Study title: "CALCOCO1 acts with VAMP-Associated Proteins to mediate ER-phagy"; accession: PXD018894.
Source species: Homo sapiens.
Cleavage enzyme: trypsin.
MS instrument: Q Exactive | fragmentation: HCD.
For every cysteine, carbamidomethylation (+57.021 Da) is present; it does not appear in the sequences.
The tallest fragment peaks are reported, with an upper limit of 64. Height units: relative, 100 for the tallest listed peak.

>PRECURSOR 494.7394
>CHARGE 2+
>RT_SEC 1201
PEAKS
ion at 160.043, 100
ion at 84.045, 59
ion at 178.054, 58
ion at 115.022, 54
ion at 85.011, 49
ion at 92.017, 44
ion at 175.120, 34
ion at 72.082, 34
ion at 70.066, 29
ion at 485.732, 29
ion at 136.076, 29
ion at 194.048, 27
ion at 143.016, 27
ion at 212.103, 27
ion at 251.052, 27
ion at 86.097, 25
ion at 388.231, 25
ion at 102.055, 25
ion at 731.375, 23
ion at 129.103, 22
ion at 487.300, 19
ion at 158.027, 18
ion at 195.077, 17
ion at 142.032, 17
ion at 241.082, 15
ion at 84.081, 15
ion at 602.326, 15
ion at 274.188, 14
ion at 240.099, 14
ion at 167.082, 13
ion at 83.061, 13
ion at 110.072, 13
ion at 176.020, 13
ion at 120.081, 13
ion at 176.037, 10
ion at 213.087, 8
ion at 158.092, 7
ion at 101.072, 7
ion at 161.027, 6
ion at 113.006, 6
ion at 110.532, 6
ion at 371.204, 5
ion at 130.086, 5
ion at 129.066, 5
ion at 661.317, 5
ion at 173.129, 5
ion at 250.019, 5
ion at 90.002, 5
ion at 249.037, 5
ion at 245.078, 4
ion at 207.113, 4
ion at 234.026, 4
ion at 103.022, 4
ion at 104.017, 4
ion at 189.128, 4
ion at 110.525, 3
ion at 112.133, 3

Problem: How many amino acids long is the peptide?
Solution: 8 residues long.

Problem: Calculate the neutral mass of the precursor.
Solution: Neutral mass = 2 × (m/z − 1.00728) = 987.464 Da.

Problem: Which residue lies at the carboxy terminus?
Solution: Arginine (R).

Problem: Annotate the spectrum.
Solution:
* 175.120 = y1
* 274.188 = y2
* 388.231 = y3
* 487.300 = y4
* 602.326 = y5
* 731.375 = y6
* 158.092 = y1-NH3
* 371.204 = y3-NH3
* 240.099 = b2-H2O
* 241.082 = b2-NH3
* 101.072 = a1
* 485.732 = prec-H2O²⁺
* 72.082 = imm V
* 84.045 = imm E-H2O
* 102.055 = imm E

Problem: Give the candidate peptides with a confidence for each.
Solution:
- QEEDVNVR (prob. 99%)